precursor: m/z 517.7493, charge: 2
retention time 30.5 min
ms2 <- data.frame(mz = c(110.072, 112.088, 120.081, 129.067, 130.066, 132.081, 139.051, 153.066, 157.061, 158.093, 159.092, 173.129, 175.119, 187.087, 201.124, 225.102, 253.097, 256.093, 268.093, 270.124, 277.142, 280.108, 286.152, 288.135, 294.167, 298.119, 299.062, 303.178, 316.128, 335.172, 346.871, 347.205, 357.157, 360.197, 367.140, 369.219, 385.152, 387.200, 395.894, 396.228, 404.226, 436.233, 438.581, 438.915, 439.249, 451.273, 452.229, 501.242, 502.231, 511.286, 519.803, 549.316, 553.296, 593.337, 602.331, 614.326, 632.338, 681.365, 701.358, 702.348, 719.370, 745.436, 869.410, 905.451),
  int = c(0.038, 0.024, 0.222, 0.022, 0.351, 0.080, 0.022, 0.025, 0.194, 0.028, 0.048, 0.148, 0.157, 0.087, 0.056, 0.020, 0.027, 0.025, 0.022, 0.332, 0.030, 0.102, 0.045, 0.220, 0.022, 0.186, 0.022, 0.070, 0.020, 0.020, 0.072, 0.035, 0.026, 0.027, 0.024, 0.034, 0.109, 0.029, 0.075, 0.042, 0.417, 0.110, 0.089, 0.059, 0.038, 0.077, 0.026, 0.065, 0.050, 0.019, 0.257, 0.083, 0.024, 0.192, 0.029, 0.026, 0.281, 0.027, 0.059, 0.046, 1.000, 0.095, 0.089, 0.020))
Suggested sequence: EWSLDTQR
Confidence in the match: 99%
Could also be: none close
Mass error: +1.1 ppm; Matched intensity: 49%; Protein match: Protein kinase C and casein kinase substrate in neurons protein 3 (PACSIN3, Q9UKS6); Taxon: Homo sapiens; Precursor neutral mass: 1033.484 Da; Order taken from the database: L4-D5
Peak labels:
  112.088 imm(R-NH3)
  158.093 y1-NH3
  159.092 imm(W)
  173.129 int. SL-CO
  175.119 y1
  201.124 int. SL
  286.152 y2-NH3
  288.135 a2
  298.119 b2-H2O
  303.178 y2
  316.128 b2
  385.152 b3-H2O
  387.200 y3-NH3
  404.226 y3
  501.242 y4-H2O
  502.231 y4-NH3
  614.326 y5-H2O
  632.338 y5
  701.358 y6-H2O
  702.348 y6-NH3
  719.370 y6
  905.451 y7

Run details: The analysed material came from Homo sapiens. Precursors were fragmented using HCD.